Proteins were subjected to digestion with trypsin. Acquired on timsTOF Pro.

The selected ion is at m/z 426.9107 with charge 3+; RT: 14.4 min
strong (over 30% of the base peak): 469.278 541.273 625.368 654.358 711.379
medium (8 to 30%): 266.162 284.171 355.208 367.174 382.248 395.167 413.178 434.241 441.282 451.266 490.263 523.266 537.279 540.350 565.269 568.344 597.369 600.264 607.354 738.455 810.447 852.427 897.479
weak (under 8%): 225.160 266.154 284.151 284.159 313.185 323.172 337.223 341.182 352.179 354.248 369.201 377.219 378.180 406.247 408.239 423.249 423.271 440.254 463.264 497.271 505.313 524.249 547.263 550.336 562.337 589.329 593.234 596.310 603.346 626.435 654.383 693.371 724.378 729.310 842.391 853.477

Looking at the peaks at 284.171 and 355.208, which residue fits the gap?
Between the peaks lies a gap of 71.037, matching alanine (A), for which the residue mass is 71.037.

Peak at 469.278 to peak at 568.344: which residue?
The residue mass of valine (V) is 99.068, which matches the gap of 99.066.

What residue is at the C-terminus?
Lysine, written K.

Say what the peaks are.
284.171 -> y2 +HK, 355.208 -> y3 +A, 541.273 -> y5 +DA, 654.358 -> y6 +I, 711.379 -> y7 +G, 810.447 -> y8 +V, 897.479 -> y9 +S, 382.248 -> b4, 469.278 -> b5 +S, 568.344 -> b6 +V, 625.368 -> b7 +G, 313.185 -> b7(2+), 738.455 -> b8 +I, 853.477 -> b9 +D, 266.162 -> y2-18, 523.266 -> y5-18, 524.249 -> y5-17, 693.371 -> y7-18, 490.263 -> y10-17(2+), 266.154 -> b3-17, 451.266 -> b5-18, 550.336 -> b6-18, 607.354 -> b7-18, 354.248 -> a4, 441.282 -> a5, 540.350 -> a6, 597.369 -> a7, 284.159 -> int. PVS, 341.182 -> int. GPVS, 395.167 -> int. DAAH, 440.254 -> int. PVSVG

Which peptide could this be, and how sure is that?
KGPVSVGIDAAHK
Estimated confidence: 99%
Alternative assignments: none

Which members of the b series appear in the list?
b4, b5, b6, b7, b8 and b9.

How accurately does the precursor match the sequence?
We calculate m/z 426.9103, so the error is +0.8 ppm.